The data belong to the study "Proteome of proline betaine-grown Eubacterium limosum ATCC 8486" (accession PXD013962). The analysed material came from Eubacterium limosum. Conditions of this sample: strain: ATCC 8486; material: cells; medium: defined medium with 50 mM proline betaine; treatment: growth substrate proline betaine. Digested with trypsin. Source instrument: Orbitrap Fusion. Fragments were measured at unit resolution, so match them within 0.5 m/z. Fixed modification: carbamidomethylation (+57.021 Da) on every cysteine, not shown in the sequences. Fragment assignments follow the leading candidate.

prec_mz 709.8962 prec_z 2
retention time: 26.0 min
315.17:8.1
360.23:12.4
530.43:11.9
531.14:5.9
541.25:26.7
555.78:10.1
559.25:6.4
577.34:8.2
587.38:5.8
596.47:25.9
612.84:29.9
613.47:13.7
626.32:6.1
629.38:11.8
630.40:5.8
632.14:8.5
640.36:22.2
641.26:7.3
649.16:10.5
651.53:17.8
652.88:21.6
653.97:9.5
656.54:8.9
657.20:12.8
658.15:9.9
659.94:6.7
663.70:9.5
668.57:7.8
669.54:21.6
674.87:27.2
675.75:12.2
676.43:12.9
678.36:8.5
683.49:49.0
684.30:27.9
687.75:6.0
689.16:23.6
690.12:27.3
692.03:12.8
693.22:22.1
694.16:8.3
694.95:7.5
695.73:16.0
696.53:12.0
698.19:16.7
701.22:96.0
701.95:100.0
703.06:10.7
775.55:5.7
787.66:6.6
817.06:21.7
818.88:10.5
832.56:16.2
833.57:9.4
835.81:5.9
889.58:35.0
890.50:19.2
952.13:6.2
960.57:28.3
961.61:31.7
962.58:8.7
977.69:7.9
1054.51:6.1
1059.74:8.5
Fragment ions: 541.25 (y5), 669.54 (y6 +K), 832.56 (y7 +Y), 889.58 (y8 +G), 960.57 (y9 +A), 1059.74 (y10 +V), 360.23 (b3 +DIM), 587.38 (b6 +VAG), 559.25 (a6), 530.43 (b5 or y10++), 701.22 (precursor-H2O++), 833.57 (y7 iso1), 890.50 (y8 iso1)
Putative peptide: DIMVAGYKPAVVR, probability 0.99
Chemical formula: C64H107N17O17S
Mass error: +1.9 ppm
Precursor neutral mass: 1417.778 Da